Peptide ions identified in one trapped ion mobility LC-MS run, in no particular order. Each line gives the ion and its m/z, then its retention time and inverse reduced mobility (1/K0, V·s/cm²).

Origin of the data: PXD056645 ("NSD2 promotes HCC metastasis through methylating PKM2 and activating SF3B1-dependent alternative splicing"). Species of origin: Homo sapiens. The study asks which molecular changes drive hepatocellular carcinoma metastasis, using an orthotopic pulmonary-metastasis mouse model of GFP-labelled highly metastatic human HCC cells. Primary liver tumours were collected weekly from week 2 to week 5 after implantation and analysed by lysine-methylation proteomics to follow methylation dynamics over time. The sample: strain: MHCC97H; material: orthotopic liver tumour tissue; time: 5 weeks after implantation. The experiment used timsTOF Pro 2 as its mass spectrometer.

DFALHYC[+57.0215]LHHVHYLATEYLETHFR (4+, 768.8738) RT 47.9 min; 1/K0 = 0.978
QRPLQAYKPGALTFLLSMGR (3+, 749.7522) RT 51.0 min; 1/K0 = 0.923
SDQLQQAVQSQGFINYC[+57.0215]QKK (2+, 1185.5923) RT 33.7 min; 1/K0 = 1.293
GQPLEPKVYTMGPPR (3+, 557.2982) RT 28.8 min; 1/K0 = 0.794
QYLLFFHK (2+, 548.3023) RT 41.3 min; 1/K0 = 0.894
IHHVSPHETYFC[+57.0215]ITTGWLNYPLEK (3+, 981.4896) RT 48.0 min; 1/K0 = 1.044
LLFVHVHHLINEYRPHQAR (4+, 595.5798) RT 28.8 min; 1/K0 = 0.875
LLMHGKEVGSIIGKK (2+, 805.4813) RT 21.2 min; 1/K0 = 1.117
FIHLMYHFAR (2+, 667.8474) RT 34.4 min; 1/K0 = 0.999
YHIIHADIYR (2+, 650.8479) RT 21.5 min; 1/K0 = 0.969
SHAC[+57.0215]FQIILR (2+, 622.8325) RT 34.3 min; 1/K0 = 0.928
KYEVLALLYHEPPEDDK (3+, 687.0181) RT 43.1 min; 1/K0 = 0.932
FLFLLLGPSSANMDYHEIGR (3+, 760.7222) RT 58.3 min; 1/K0 = 0.939
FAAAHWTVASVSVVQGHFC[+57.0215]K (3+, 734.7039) RT 40.4 min; 1/K0 = 1.040
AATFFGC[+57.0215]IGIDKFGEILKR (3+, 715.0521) RT 52.2 min; 1/K0 = 0.938
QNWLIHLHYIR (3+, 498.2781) RT 38.8 min; 1/K0 = 0.817
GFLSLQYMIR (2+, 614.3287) RT 52.9 min; 1/K0 = 0.934
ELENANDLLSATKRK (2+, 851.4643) RT 25.8 min; 1/K0 = 1.106
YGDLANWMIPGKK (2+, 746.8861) RT 41.6 min; 1/K0 = 1.009
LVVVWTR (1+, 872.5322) RT 36.0 min; 1/K0 = 1.317
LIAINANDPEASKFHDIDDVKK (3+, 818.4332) RT 31.0 min; 1/K0 = 1.036
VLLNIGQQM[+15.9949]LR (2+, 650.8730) RT 37.3 min; 1/K0 = 0.956
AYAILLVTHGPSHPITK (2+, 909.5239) RT 33.7 min; 1/K0 = 1.194
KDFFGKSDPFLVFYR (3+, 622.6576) RT 52.6 min; 1/K0 = 0.855
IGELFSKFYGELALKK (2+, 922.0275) RT 50.4 min; 1/K0 = 1.211
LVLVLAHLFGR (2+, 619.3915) RT 55.7 min; 1/K0 = 0.994
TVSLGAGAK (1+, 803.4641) RT 12.7 min; 1/K0 = 1.313
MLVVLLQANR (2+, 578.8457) RT 45.5 min; 1/K0 = 0.893
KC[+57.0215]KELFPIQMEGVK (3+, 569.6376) RT 33.5 min; 1/K0 = 0.881
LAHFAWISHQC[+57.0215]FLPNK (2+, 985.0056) RT 40.3 min; 1/K0 = 1.217
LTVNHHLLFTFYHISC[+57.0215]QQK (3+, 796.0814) RT 39.8 min; 1/K0 = 1.013
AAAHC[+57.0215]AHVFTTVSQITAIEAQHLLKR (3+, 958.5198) RT 43.0 min; 1/K0 = 1.171
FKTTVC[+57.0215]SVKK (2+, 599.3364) RT 8.8 min; 1/K0 = 0.930
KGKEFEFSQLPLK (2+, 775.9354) RT 33.5 min; 1/K0 = 1.057
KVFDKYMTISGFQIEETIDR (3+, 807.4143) RT 46.8 min; 1/K0 = 0.954
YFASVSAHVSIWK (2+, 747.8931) RT 38.5 min; 1/K0 = 1.049
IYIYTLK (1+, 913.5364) RT 36.5 min; 1/K0 = 1.318
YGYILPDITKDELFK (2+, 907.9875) RT 51.8 min; 1/K0 = 1.154
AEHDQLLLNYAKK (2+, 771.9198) RT 23.8 min; 1/K0 = 1.052
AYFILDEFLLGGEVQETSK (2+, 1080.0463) RT 58.8 min; 1/K0 = 1.242
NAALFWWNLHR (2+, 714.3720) RT 49.7 min; 1/K0 = 1.013
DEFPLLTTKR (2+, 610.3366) RT 35.7 min; 1/K0 = 0.910
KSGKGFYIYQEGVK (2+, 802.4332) RT 21.1 min; 1/K0 = 1.055
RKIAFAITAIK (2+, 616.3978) RT 29.8 min; 1/K0 = 0.956
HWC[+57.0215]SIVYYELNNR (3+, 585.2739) RT 40.3 min; 1/K0 = 0.859
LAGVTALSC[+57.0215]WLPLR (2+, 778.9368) RT 58.3 min; 1/K0 = 1.043
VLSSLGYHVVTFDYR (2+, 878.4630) RT 42.8 min; 1/K0 = 1.153
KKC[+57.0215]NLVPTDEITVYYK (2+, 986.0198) RT 32.3 min; 1/K0 = 1.164
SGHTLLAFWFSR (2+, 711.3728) RT 53.0 min; 1/K0 = 0.978
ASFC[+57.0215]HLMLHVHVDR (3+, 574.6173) RT 28.7 min; 1/K0 = 0.848
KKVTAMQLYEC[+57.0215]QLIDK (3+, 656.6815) RT 32.0 min; 1/K0 = 0.860
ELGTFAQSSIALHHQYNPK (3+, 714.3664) RT 29.0 min; 1/K0 = 0.926
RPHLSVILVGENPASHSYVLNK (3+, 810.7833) RT 34.4 min; 1/K0 = 1.032
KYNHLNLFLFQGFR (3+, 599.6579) RT 49.1 min; 1/K0 = 0.843